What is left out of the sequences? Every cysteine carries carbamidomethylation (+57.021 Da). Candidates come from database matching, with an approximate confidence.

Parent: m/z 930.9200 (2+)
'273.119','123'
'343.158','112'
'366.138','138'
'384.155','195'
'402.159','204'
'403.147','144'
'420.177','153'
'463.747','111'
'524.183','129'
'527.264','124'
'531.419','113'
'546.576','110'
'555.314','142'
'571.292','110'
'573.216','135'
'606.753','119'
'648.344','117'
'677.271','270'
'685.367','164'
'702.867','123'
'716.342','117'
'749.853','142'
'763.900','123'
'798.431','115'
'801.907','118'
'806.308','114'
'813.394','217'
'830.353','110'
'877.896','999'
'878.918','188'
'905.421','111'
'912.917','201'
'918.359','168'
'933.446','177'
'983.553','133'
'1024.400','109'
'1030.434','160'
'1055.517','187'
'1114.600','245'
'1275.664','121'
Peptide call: IAQLEEELEEEQGNTE - 85%; or anything else - 15%
Modifications: none; Calculated monoisotopic mass: 1859.8272 Da; Share of listed intensity explained: 26%; Bonds covered: 5 of 15; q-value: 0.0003; Protein: Myosin-9 (MYH9, P35579); Position in protein: 1731-1746; Taxon: Homo sapiens; Neutral mass: 1859.825 Da; Termini: one end was not made by the enzyme; Residues the ladder does not order: I1-E5, L8-E9, E11-Q12, G13-E16
Ions assigned: 273.119: GNT internal | 402.159: y_4-18 | 403.147: y_4-17 | 420.177: y_4 | 555.314: b_5 | 677.271: y_6 | 806.308: y_7 | 813.394: b_7 | 1030.434: y_9-18 | 1055.517: b_9

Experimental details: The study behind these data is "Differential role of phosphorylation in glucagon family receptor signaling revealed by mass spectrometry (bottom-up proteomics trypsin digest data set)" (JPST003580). In terms of species, the sample is from Homo sapiens. The sample: strain: FreeStyle 293-F; material: cells; treatment: vehicle (DMSO); time: 10 min. The enzyme used for digestion was trypsin.